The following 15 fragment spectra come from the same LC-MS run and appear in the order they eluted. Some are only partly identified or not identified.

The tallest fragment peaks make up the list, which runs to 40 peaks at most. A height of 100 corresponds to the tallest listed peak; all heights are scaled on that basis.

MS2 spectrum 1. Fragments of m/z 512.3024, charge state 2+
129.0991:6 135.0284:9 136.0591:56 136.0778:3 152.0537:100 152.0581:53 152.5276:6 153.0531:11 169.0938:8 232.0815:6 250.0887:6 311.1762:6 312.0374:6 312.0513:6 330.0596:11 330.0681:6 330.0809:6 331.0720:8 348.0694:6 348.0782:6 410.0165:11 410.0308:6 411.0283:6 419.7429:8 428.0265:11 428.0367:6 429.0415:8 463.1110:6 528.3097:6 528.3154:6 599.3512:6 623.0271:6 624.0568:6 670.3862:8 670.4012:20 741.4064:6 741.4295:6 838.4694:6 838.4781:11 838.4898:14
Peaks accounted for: y6 528.3154; y7 599.3512; y8 670.3862; y9 741.4295; y10 838.4781; y10²⁺ 419.7429
Ranked matches:
  GKPAAAPAAAAK, probability 0.90
Elemental formula: C45H78N14O13 | Bonds covered: 5 of 11 | Protein match: RRM domain-containing protein (CHLRE_06g275100v5, A0A2K3DNK6) | Observed mass: 1022.590 Da

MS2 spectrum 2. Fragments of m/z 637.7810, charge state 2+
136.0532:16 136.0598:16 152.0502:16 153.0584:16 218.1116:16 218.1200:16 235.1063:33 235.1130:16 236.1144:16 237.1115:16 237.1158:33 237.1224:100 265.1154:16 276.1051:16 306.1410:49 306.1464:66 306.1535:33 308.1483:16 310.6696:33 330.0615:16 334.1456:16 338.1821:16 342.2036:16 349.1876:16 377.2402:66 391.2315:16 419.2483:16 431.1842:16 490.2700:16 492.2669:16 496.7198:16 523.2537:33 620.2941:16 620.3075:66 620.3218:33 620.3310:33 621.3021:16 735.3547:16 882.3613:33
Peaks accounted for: y2 338.1821; y4 523.2537; y5 620.3218; y6 735.3547; y7 882.3613; b2 265.1154; y8-H2O²⁺ 496.7198; a2 237.1224
Ranked matches:
  TYQM(+15.99)DPANYR, probability 0.99
Elemental formula: C54H79N15O19S | Bonds covered: 6 of 9 | Observed mass: 1273.547 Da

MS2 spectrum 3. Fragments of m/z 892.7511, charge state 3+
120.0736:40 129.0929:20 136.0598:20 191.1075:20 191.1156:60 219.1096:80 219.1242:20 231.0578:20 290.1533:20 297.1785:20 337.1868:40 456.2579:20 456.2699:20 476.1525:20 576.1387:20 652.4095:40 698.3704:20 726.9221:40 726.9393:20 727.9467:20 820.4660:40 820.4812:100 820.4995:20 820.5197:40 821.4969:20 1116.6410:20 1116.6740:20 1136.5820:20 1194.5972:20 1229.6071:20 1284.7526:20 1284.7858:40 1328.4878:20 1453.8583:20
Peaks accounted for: y4 456.2579; y8 820.4660; y11 1116.6410; y13 1284.7526; y15²⁺ 726.9221; b2 219.1096; b3 290.1533; a2 191.1156; int(PAPA) 337.1868
Ranked matches:
  AFADDDDDDDEPAPAPAKPAPVPPSR, probability 0.90
Elemental formula: C115H170N30O44 | Bonds covered: 7 of 25 | Protein match: TOG domain-containing protein (CHLRE_01g015600v5, A0A2K3E5R0) | Observed mass: 2675.231 Da

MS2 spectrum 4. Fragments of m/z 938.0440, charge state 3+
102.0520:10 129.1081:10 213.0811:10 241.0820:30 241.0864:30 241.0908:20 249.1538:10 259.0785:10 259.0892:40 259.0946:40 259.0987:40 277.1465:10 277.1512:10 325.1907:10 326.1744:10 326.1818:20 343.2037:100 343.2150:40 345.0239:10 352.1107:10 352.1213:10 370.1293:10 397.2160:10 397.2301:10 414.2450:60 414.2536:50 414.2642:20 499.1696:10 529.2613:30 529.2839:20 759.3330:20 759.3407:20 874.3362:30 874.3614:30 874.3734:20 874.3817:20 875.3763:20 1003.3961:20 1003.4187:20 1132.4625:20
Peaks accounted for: y3 343.2037; y4 414.2450; y7 759.3330; y8 874.3614; y9 1003.3961; b2 277.1512; y3-NH3 326.1818; y4-NH3 397.2160
Ranked matches:
  YLAEGAGDEEEEEEEEEDDDDAPAR, probability 0.90
Elemental formula: C112H162N28O57 | Bonds covered: 6 of 24 | Observed mass: 2811.110 Da

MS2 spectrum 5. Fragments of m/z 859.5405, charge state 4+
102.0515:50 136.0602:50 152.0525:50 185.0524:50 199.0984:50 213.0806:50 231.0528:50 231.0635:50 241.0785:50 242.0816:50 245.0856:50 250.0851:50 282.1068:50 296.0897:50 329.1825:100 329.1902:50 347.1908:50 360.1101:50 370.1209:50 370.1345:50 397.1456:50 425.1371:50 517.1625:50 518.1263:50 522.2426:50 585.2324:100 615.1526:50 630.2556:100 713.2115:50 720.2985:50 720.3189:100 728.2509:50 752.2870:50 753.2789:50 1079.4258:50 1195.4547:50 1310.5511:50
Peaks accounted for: y3 347.1908; y6 720.2985; b5 615.1526; y3-H2O 329.1825; b5-H3PO4 517.1625; b6-H3PO4 630.2556
Ranked matches:
  M(+15.99)GT(+79.97)NDLPET(+79.97)TDDEEGDDDDDDDEDEEEAK, probability 0.30
  M(+15.99)GT(+79.97)NDLPETT(+79.97)DDEEGDDDDDDDEDEEEAK, probability 0.30
  another sequence or form, probability 0.40
Observed mass: 3434.133 Da

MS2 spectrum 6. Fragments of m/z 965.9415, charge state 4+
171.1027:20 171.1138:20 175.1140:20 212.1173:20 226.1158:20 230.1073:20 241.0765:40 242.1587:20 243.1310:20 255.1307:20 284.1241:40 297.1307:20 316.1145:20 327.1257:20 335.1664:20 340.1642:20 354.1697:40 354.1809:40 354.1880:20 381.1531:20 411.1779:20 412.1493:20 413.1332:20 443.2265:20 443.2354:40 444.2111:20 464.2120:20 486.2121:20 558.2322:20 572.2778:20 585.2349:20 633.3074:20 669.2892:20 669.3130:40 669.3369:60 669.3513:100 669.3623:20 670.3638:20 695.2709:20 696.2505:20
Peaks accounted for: y4 443.2354; y5 572.2778; y6 669.3369; y6²⁺ 335.1664; b2 171.1138; b5 486.2121
Ranked matches:
  AVAEDPQQQPADDGEQLLQGQDEAAEEEEAPEGNPR, probability 0.60
  another sequence or form, probability 0.40
Observed mass: 3859.737 Da

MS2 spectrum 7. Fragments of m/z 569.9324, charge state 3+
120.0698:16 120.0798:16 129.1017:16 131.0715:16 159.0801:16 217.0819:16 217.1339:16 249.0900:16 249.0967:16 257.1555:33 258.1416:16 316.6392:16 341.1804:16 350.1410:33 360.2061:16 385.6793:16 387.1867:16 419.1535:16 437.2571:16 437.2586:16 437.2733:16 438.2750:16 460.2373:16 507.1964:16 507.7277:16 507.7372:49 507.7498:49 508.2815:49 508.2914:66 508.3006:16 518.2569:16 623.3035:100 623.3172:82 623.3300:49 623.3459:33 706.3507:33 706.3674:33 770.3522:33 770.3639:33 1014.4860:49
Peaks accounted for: y3 437.2571; y4 508.2914; y5 623.3172; y6 770.3522; y6²⁺ 385.6793; y8 1014.4860; y8²⁺ 507.7372; b3 258.1416; y6-CH4SO 706.3507; b4-H2O 341.1804; int(TM(+15.99)T) 350.1410; int(PFM(+15.99)D) 507.1964; F immonium 120.0798
Ranked matches:
  SAVTM(+15.99)TSPFM(+15.99)DAYVR, probability 0.90
Elemental formula: C73H114N18O25S2 | Bonds covered: 6 of 14 | Protein match: Malate synthase (MS1, Q6X898) | Observed mass: 1706.775 Da

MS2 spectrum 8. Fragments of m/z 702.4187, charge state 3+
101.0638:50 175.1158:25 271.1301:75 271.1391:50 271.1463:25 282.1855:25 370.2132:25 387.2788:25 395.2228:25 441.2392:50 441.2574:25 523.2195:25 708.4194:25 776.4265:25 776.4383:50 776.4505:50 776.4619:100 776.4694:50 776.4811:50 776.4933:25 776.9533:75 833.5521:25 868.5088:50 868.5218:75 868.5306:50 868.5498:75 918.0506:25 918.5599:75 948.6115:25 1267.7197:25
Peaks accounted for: y1 175.1158; y3 387.2788; y7 868.5306; y14²⁺ 776.4505; y16²⁺ 868.5088; y17²⁺ 918.0506; b3 271.1391; b4 370.2132; b5 441.2392; y11-NH3 1267.7197
Ranked matches:
  AAQVALPAVFTAPIRPDIVR, probability 0.90
Elemental formula: C97H161N27O25 | Bonds covered: 7 of 19 | Protein match: Large ribosomal subunit protein uL4 C-terminal domain-containing protein (CHLRE_09g397697v5, A8J0I0) | Observed mass: 2104.234 Da

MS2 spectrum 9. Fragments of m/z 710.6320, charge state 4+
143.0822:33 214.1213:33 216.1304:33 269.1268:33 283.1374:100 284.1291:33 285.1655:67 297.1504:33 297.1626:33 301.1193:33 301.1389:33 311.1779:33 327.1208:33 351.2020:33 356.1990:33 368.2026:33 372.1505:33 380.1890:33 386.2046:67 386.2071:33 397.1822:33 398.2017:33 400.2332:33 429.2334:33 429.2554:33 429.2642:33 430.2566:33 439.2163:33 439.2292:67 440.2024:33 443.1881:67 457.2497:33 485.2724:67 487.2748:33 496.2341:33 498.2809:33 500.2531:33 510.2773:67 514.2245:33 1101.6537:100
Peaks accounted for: b4 301.1193; b5 372.1505; b6 443.1881; b7 514.2245
Ranked matches:
  GGADAAAVTAAAAAAAAAAATAATATPSSKPANK, probability 0.60
  another sequence or form, probability 0.40
Observed mass: 2838.499 Da

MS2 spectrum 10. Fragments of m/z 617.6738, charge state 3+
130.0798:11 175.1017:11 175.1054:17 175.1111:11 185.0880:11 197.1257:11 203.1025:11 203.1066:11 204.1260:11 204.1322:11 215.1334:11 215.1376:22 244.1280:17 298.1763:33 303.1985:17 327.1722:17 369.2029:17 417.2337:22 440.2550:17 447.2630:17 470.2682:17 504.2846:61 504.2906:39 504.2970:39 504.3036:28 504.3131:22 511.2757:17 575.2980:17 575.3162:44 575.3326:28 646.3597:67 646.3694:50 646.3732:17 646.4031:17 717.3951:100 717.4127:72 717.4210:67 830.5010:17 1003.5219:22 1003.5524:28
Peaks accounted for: y2 204.1322; y3 303.1985; y5 447.2630; y6 504.2846; y7 575.3162; y8 646.3597; y9 717.3951; b2 203.1025; b4 417.2337; y6-NH3²⁺ 244.1280; b3-H2O 298.1763; b5-H2O 470.2682; b10-H2O 1003.5219; a2 175.1054; int(TL) 215.1376
Ranked matches:
  TTLTAAITM(+15.99)TLAAAGGSVGK, probability 0.90
Elemental formula: C78H139N21O28S | Bonds covered: 9 of 19 | Protein match: Elongation factor Tu, chloroplastic (tufA, P17746) | Observed mass: 1850.000 Da

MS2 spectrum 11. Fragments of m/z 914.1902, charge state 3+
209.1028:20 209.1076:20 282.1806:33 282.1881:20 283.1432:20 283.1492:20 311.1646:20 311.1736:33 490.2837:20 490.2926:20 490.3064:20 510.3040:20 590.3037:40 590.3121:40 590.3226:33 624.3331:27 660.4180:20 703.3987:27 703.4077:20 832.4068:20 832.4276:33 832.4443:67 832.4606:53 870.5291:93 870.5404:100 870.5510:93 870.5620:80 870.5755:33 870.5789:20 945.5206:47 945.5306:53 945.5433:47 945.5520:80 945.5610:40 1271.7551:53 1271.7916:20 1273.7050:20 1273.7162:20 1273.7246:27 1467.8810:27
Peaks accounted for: y4 490.2837; y8 870.5291; b2 209.1028; b6 590.3037; b7 703.3987; b8 832.4276; b9 945.5206; b12 1273.7050
Ranked matches:
  HAPNAVLEIITNPVNSTVPIAVETLK, probability 0.90
Elemental formula: C123H206N32O38 | Bonds covered: 8 of 25 | Protein match: malate dehydrogenase (MDH2, P93106) | Observed mass: 2739.549 Da

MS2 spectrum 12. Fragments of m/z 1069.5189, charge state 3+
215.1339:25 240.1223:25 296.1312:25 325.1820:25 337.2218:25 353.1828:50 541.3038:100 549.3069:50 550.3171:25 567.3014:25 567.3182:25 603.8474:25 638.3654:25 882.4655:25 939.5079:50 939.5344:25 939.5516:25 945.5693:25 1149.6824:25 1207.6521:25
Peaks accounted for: y5 541.3038; y10 882.4655; y11 939.5079; b3 353.1828; b5 567.3182; b5-H2O 549.3069; a3 325.1820
Ranked matches:
  (-17.03)-QQILTALEEDS(+79.97)DDDGPPIGPIGGGGGLPTPAR, probability 0.50
  (-17.03)-QQILT(+79.97)ALEEDSDDDGPPIGPIGGGGGLPTPAR, probability 0.10
  another sequence or form, probability 0.40
Observed mass: 3205.535 Da

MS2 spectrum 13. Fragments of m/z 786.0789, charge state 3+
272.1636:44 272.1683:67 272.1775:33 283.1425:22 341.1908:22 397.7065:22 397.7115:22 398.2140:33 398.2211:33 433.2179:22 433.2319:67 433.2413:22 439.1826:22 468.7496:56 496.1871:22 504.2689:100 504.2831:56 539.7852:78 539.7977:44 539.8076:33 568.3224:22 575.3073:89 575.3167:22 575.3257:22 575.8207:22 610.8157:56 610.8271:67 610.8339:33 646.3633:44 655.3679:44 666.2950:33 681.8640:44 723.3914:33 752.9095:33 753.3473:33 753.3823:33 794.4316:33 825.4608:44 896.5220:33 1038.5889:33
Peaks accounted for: y2 272.1683; y4 496.1871; y6 666.2950; b9 723.3914; y3-H3PO4 341.1908; y4-H3PO4 398.2140; y6-H3PO4 568.3224; y9-H3PO4 825.4608; y12-H3PO4 1038.5889
Ranked matches:
  VPANAGAAAAAAAAAAAAAAVSAVGS(+79.97)PR, probability 0.90
Elemental formula: C96H163N32O35P | Bonds covered: 4 of 27 | Protein match: Uncharacterized protein (CHLRE_09g392850v5, A0A2K3DDD8) | Observed mass: 2355.215 Da

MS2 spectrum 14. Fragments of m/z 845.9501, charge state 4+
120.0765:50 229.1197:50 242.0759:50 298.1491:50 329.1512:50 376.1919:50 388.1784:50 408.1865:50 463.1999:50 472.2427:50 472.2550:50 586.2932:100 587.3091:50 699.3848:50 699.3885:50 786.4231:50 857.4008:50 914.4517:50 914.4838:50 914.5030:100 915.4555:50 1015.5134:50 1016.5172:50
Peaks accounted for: y4 472.2550; y5 586.2932; y6 699.3848; y7 786.4231; y9 914.4838; b10 1015.5134; int(AEQ) 329.1512; int(FLD) 376.1919; b10 13C 1016.5172
Ranked matches:
  VFNGSGKPIDGGPPILAEQFLDITGASINPAER, probability 0.60
  another sequence or form, probability 0.40
Observed mass: 3379.771 Da

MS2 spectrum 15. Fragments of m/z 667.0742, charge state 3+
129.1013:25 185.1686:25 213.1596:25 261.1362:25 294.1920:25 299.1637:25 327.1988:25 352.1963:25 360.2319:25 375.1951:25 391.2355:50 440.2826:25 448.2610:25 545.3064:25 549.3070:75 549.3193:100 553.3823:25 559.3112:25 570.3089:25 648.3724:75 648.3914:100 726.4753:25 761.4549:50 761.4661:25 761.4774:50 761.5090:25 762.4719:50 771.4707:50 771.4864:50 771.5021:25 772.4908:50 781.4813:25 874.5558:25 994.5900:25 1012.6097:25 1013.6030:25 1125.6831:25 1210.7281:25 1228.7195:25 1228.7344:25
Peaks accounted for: y3 391.2355; y4 448.2610; y5 549.3070; y6 648.3724; y7 761.4549; y8 874.5558; y12 1228.7344; b2 213.1596; b3 360.2319; b7 771.4707; b11 1125.6831; y1-H2O 129.1013; y12-H2O 1210.7281; b10-H2O 994.5900
Ranked matches:
  VIFLGQLPSGLLLVTGPFK, probability 0.99
Elemental formula: C98H159N21O23 | Bonds covered: 9 of 18 | Protein match: Uncharacterized protein (CHLRE_01g011000v5, A8HP90) | Observed mass: 1998.201 Da

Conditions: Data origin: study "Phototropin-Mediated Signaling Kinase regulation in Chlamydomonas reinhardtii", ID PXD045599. Species sampled: Chlamydomonas reinhardtii. Phosphoproteomics of Chlamydomonas reinhardtii wild type and phototropin mutant cells to find kinases in the phototropin signaling pathway. Cells were dark acclimated and then exposed to blue light. The protein sample was treated with trypsin for digestion. Data were collected on TripleTOF 5600.